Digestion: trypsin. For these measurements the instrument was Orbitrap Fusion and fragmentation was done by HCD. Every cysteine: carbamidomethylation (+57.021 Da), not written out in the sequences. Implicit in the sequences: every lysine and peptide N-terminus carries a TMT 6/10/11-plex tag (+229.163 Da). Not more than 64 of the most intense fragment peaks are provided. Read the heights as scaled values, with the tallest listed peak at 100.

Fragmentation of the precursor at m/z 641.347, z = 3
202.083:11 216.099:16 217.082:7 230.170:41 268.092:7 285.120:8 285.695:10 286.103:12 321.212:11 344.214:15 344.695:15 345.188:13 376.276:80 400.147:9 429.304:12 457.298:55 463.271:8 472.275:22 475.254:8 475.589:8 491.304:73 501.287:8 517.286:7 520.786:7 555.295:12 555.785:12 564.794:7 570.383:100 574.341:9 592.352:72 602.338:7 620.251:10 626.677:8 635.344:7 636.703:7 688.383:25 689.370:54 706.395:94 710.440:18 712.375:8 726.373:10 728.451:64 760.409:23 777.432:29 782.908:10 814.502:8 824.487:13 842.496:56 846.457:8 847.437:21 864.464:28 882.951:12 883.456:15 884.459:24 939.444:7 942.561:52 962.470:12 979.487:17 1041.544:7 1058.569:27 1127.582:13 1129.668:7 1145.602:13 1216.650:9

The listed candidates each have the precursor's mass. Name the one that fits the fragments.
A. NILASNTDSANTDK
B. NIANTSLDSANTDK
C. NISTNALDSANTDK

Answer: A, NILASNTDSANTDK. The number of matched b and y ions is 15 for A, 12 for B and 12 for C.

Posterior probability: 0.99
Marked peaks:
internal SN: 202.083
internal NT: 216.099
internal TD: 217.082
cleaved tag: 230.170
b1: 344.214
y4-H2O^2: 344.695
y4-NH3^2: 345.188
y1: 376.276
a2: 429.304
b2: 457.298
y2: 491.304
b3: 570.383
y3-H2O: 574.341
y3: 592.352
precursor-H2O^3: 635.344
y4-H2O: 688.383
y4-NH3: 689.370
y4: 706.395
b5-H2O: 710.440
b5: 728.451
y5-NH3: 760.409
y5: 777.432
a6: 814.502
b6-H2O: 824.487
b6: 842.496
y6-H2O: 846.457
y6-NH3: 847.437
y6: 864.464
y7-NH3: 962.470
y7: 979.487
b8-NH3: 1041.544
b8: 1058.569
b9-H2O: 1127.582
b9: 1145.602
b10: 1216.650